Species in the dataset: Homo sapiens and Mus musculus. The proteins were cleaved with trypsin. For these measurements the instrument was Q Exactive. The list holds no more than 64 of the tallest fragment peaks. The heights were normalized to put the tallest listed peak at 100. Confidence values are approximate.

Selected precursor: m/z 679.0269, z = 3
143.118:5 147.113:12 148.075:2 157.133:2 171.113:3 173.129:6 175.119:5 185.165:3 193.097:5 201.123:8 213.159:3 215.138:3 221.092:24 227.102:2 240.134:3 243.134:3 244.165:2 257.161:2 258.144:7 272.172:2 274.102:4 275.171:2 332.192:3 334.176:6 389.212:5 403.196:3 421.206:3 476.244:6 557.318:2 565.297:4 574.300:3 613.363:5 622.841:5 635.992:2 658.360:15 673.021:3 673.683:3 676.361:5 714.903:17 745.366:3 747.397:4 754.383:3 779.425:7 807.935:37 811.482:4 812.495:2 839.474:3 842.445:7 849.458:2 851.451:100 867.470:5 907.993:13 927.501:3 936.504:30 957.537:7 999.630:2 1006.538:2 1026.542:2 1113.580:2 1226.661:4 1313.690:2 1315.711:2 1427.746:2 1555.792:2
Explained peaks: 147.113 is y1 | 275.171 is y2 | 332.192 is y3 | 389.212 is y4 | 476.244 is y5 | 676.361 is y7 | 747.397 is y8 | 957.537 is y10 | 557.318 is y11^2 | 622.841 is y12^2 | 1315.711 is y13 | 658.360 is y13^2 | 714.903 is y14^2 | 779.425 is y15^2 | 807.935 is y16^2 | 851.451 is y17^2 | 907.993 is y18^2 | 936.504 is y19^2 | 221.092 is b2 | 334.176 is b3 | 421.206 is b4 | 257.161 is y2-H2O | 258.144 is y2-NH3 | 1226.661 is y12-H2O | 842.445 is y17-H2O^2 | 927.501 is y19-H2O^2 | 403.196 is b4-H2O | 193.097 is a2 | 673.021 is prec-H2O^3 | 143.118 is internal GI-CO | 171.113 is internal GI | 173.129 is internal IS-CO | 201.123 is internal IS | 215.138 is internal EL-CO | 243.134 is internal EL | 274.102 is internal SGE
Rank 1: YGISGELAMRPLASLSGGQK
Posterior probability: 99%
PTMs: none | Chemical formula: C88H147N25O28S | Theoretical neutral mass: 2034.0568 Da | Precursor mass error: +1.0 ppm | Explained intensity: 82% | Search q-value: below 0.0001 | Source protein: ATP-binding cassette sub-family F member 3 (ABCF3, Q9NUQ8) | Organism: Homo sapiens | Precursor neutral mass: 2034.059 Da